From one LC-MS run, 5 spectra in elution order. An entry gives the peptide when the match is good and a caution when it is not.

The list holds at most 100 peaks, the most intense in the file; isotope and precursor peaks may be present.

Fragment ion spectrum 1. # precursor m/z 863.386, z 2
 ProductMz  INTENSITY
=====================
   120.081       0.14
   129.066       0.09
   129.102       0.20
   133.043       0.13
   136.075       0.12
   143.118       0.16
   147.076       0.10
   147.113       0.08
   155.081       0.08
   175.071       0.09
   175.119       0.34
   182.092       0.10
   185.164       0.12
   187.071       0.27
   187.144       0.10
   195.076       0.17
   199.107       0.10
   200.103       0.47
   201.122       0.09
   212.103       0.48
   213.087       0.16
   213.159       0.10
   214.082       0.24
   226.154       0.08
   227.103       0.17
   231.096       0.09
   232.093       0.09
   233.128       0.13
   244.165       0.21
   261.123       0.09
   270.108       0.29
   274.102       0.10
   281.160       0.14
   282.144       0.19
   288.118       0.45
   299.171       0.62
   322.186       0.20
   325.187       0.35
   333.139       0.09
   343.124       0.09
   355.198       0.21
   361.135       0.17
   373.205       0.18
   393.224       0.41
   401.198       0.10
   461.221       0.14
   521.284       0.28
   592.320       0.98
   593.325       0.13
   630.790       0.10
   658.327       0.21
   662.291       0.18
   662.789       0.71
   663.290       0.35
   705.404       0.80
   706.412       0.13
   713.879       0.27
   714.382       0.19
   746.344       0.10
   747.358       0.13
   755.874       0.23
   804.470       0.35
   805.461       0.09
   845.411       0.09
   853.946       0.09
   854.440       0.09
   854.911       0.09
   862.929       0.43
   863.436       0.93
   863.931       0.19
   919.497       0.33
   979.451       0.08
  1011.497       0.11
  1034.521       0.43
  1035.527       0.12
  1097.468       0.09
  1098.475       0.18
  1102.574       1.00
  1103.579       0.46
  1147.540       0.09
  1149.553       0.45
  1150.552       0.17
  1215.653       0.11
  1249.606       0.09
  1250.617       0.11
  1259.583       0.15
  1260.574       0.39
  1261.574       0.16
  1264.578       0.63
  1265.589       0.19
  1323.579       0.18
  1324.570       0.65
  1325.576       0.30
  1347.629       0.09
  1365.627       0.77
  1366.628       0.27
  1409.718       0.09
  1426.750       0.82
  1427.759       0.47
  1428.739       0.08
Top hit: ETGIPEGFM(+15.99)GLDC(+57.02)GPK via the M+2 peak [0.85] or anything else [0.15]
Residues whose order the peaks leave open: E1-T2, P5-E6, G7-M9, G10-D12, C13-G14
Fragment assignments:
m/z 147.113: y1
m/z 244.165: y2
m/z 461.221: y4
m/z 746.344: y7
m/z 1097.468: y10
m/z 1323.579: y12
m/z 662.291: y12^2
m/z 231.096: b2
m/z 288.118: b3
m/z 401.198: b4
m/z 129.102: y1-H2O
m/z 226.154: y2-H2O
m/z 213.087: b2-H2O
m/z 270.108: b3-H2O
m/z 373.205: a4
m/z 120.081: Imm-F
m/z 133.043: Imm-C(cam)
m/z 662.789: y12^2+i
m/z 663.290: y12^2+2i
m/z 1098.475: y10+i

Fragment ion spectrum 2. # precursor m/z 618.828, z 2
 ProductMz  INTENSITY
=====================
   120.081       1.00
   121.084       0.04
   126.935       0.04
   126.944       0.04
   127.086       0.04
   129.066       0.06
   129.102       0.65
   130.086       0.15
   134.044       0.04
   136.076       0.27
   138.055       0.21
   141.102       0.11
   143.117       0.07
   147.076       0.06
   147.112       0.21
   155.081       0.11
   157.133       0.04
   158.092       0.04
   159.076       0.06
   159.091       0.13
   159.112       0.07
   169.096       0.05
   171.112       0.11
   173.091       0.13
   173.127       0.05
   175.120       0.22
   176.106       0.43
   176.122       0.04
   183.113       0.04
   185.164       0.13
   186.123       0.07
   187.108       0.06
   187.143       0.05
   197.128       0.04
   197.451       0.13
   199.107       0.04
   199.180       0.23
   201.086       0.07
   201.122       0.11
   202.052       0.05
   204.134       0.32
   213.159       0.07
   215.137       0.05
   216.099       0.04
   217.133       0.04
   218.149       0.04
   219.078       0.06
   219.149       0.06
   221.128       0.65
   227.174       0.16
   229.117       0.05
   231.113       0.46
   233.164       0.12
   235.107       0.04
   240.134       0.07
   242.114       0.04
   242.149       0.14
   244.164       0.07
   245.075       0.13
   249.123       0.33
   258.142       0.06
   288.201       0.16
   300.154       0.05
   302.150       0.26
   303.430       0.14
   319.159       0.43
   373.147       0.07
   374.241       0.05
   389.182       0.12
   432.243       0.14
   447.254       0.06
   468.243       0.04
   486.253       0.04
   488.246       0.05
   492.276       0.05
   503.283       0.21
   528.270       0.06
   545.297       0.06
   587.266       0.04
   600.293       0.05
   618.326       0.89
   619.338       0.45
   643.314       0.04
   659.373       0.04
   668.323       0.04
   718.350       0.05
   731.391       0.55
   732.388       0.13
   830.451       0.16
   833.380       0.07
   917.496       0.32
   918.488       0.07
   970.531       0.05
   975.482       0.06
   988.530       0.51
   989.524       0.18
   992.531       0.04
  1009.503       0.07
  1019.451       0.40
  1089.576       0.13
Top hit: FTASVLDALN(+0.98)GK [0.99]
Residues whose order the peaks leave open: L6-D7
Fragment assignments:
m/z 147.112: y1
m/z 204.134: y2
m/z 319.159: y3
m/z 432.243: y4
m/z 503.283: y5
m/z 731.391: y7
m/z 830.451: y8
m/z 917.496: y9
m/z 988.530: y10
m/z 1089.576: y11
m/z 545.297: y11^2
m/z 249.123: b2
m/z 918.488: b9
m/z 129.102: y1-H2O
m/z 130.086: y1-NH3
m/z 186.123: y2-H2O
m/z 187.108: y2-NH3
m/z 486.253: y5-NH3
m/z 600.293: y6-H2O
m/z 970.531: y10-H2O
m/z 231.113: b2-H2O
m/z 302.150: b3-H2O
m/z 389.182: b4-H2O
m/z 488.246: b5-H2O
m/z 221.128: a2
m/z 155.081: int. TA-H2O
m/z 159.076: int. AS
m/z 173.091: int. TA
m/z 185.164: int. VL-CO
m/z 201.122: int. LD-CO
m/z 213.159: int. VL
m/z 229.117: int. LD
m/z 240.134: int. ASV-H2O
m/z 258.142: int. ASV
m/z 300.154: int. LDA
m/z 120.081: Imm-F
m/z 121.084: Imm-F+i
m/z 732.388: y7+i

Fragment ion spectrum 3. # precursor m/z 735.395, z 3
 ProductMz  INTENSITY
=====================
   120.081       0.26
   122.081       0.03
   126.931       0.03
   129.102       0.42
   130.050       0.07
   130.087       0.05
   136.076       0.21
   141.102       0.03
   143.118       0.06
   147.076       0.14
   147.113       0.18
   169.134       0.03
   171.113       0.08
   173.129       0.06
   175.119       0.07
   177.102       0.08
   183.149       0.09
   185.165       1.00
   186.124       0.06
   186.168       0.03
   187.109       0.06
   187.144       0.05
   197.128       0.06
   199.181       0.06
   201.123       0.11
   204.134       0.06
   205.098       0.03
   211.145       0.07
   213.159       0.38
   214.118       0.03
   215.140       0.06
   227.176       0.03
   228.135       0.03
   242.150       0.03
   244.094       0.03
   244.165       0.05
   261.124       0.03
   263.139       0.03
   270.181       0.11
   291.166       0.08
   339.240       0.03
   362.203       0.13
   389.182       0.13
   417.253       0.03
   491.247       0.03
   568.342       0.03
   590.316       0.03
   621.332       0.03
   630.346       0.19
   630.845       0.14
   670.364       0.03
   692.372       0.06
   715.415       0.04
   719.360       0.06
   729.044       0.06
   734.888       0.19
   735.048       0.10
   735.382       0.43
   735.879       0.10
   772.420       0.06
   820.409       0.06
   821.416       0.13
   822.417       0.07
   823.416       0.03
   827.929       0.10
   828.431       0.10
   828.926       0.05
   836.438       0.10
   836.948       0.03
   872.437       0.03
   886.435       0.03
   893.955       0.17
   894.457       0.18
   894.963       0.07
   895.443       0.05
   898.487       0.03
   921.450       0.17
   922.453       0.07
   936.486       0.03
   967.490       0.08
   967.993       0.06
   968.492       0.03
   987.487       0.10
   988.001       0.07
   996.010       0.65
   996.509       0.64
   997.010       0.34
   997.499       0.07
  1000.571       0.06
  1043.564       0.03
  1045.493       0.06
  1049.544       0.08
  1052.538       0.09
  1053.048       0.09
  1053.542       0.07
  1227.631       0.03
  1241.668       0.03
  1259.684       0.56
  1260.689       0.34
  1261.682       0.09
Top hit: VLGFDQNGIPLKTTEVEAGSK via the M+1 peak [0.98]
Residues whose order the peaks leave open: N7-I9, P10-L11, G19-S20
Fragment assignments:
m/z 147.113: y1
m/z 291.166: y3
m/z 362.203: y4
m/z 491.247: y5
m/z 590.316: y6
m/z 719.360: y7
m/z 820.409: y8
m/z 921.450: y9
m/z 1049.544: y10
m/z 1259.684: y12
m/z 630.346: y12^2
m/z 772.420: y15^2
m/z 836.438: y16^2
m/z 893.955: y17^2
m/z 967.490: y18^2
m/z 996.010: y19^2
m/z 1052.538: y20^2
m/z 213.159: b2
m/z 270.181: b3
m/z 417.253: b4
m/z 129.102: y1-H2O
m/z 130.087: y1-NH3
m/z 1241.668: y12-H2O
m/z 621.332: y12-H2O^2
m/z 827.929: y16-NH3^2
m/z 987.487: y19-NH3^2
m/z 185.165: a2
m/z 729.044: parent-H2O^3
m/z 143.118: int. LG-CO
m/z 171.113: int. LG
m/z 177.102: int. GF-CO
m/z 183.149: int. IP-CO
m/z 205.098: int. GF
m/z 211.145: int. IP
m/z 244.094: int. DQ
m/z 339.240: int. PLK
m/z 120.081: Imm-F
m/z 186.168: a2+i
m/z 630.845: y12^2+i
m/z 821.416: y8+i
m/z 822.417: y8+2i
m/z 823.416: y8+3i
m/z 828.431: y16-NH3^2+i
m/z 828.926: y16-NH3^2+2i
m/z 894.457: y17^2+i
m/z 894.963: y17^2+2i
m/z 922.453: y9+i
m/z 967.993: y18^2+i
m/z 968.492: y18^2+2i
m/z 996.509: y19^2+i
m/z 997.010: y19^2+2i
m/z 1053.048: y20^2+i
m/z 1053.542: y20^2+2i
m/z 1260.689: y12+i
m/z 1261.682: y12+2i

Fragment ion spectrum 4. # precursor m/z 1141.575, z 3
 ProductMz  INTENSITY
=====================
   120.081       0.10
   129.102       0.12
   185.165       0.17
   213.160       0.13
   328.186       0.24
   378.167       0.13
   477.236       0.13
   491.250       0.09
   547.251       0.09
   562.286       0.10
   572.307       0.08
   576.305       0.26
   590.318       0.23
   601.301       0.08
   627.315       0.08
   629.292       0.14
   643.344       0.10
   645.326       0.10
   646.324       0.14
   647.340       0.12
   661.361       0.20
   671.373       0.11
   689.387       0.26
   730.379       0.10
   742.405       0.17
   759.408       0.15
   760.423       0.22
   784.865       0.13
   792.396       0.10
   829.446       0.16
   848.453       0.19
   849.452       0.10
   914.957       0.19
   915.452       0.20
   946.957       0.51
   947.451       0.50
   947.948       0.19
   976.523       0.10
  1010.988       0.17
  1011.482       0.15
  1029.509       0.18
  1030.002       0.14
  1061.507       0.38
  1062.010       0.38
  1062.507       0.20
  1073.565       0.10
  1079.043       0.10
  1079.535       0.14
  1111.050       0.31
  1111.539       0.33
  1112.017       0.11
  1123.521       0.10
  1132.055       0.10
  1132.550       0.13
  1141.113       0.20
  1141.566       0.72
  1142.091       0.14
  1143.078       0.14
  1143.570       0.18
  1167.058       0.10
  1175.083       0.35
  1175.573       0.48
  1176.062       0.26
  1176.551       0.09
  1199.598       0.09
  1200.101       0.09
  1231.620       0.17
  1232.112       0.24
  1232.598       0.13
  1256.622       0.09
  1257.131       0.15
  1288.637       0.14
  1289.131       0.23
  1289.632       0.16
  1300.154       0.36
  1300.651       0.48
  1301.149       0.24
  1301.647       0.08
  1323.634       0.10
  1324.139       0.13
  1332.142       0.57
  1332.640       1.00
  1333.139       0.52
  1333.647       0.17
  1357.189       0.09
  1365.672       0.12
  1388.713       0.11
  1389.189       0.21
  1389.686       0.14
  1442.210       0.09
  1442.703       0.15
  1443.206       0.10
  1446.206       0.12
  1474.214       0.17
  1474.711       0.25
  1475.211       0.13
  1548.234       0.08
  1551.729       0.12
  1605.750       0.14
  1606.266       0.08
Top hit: VLDFGNISNLQVTQPLNATQSFRPGGGSGGM(+15.99)RS via the M+1 peak [0.70] or VLDFGNISNLQVTQPLNATQSFRP(+15.99)GGGSGGMRS via the M+1 peak [0.25]
Fragment assignments for the first candidate:
m/z 784.865: y16^2
m/z 946.957: y19^2
m/z 1010.988: y20^2
m/z 1061.507: y21^2
m/z 1111.050: y22^2
m/z 1175.083: y23^2
m/z 1231.620: y24^2
m/z 1288.637: y25^2
m/z 1332.142: y26^2
m/z 1388.713: y27^2
m/z 1474.214: y29^2
m/z 213.160: b2
m/z 328.186: b3
m/z 646.324: b6
m/z 759.408: b7
m/z 1073.565: b10
m/z 1332.640: y14-CH4SO
m/z 914.957: y19-CH4SO^2
m/z 1029.509: y21-CH4SO^2
m/z 1079.043: y22-CH4SO^2
m/z 1143.078: y23-CH4SO^2
m/z 1300.154: y26-CH4SO^2
m/z 1323.634: y26-NH3^2
m/z 629.292: b6-NH3
m/z 185.165: a2
m/z 120.081: Imm-F
m/z 915.452: y19-CH4SO^2+i
m/z 947.451: y19^2+i
m/z 947.948: y19^2+2i
m/z 1011.482: y20^2+i
m/z 1062.010: y21^2+i
m/z 1062.507: y21^2+2i
m/z 1079.535: y22-CH4SO^2+i
m/z 1232.112: y24^2+i
m/z 1289.131: y25^2+i
m/z 1289.632: y25^2+2i
m/z 1300.651: y26-CH4SO^2+i
m/z 1301.149: y26-CH4SO^2+2i
m/z 1301.647: y26-CH4SO^2+3i
m/z 1324.139: y26-NH3^2+i
m/z 1333.647: y14-CH4SO+i
m/z 1474.711: y29^2+i
m/z 1475.211: y29^2+2i

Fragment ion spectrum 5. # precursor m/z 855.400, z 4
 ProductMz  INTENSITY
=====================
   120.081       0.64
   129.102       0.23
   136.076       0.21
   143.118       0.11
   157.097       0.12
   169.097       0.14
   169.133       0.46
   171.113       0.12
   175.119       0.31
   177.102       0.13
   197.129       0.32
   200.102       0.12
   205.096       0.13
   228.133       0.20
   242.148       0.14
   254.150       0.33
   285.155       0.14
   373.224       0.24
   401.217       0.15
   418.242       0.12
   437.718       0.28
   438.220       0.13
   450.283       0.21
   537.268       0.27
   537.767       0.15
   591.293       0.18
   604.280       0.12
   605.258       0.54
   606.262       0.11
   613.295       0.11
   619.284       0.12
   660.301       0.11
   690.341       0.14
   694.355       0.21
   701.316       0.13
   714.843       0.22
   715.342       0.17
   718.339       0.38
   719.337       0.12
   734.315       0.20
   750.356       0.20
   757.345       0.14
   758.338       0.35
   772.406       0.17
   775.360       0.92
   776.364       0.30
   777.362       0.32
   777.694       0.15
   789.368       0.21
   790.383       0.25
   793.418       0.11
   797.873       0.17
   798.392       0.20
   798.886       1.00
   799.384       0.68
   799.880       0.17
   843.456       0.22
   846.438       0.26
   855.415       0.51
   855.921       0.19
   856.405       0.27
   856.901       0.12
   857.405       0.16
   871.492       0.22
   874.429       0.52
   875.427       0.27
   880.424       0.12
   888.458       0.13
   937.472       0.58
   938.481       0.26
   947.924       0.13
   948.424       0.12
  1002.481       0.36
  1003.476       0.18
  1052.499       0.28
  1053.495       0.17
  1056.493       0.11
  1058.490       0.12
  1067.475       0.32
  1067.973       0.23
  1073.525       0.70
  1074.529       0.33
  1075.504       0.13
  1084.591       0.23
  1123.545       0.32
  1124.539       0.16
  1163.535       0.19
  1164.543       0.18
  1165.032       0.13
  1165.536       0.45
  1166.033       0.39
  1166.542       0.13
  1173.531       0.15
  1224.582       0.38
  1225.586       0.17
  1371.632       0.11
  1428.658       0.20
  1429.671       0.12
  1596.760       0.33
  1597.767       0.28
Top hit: AFENELSVQAPVGFW(+31.99)DPAGFTADGSVEDFKR [0.85] or anything else [0.15]
Residues whose order the peaks leave open: A1-A10, P11-V12, G13-D16, G24-S25, E27-D28, F29-K30
Fragment assignments:
m/z 175.119: y1
m/z 450.283: y3
m/z 694.355: y5
m/z 793.418: y6
m/z 937.472: y8
m/z 1052.499: y9
m/z 1123.545: y10
m/z 1224.582: y11
m/z 1371.632: y12
m/z 1428.658: y13
m/z 714.843: y13^2
m/z 750.356: y14^2
m/z 1596.760: y15
m/z 798.886: y15^2
m/z 1067.475: y19^2
m/z 1165.536: y21^2
m/z 777.362: y21^3
m/z 604.280: y11-NH3^2
m/z 790.383: y15-NH3^2
m/z 1058.490: y19-H2O^2
m/z 254.150: int. PVG
m/z 401.217: int. PVGF
m/z 619.284: int. PVGFW(+31.99)
m/z 734.315: int. PVGFW(+31.99)D
m/z 120.081: Imm-F
m/z 715.342: y13^2+i
m/z 777.694: y21^3+i
m/z 799.384: y15^2+i
m/z 799.880: y15^2+2i
m/z 938.481: y8+i
m/z 1053.495: y9+i
m/z 1067.973: y19^2+i
m/z 1124.539: y10+i
m/z 1166.033: y21^2+i
m/z 1166.542: y21^2+2i
m/z 1225.586: y11+i
m/z 1429.671: y13+i
m/z 1597.767: y15+i

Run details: Digestion protease: trypsin. Fragmentation by HCD.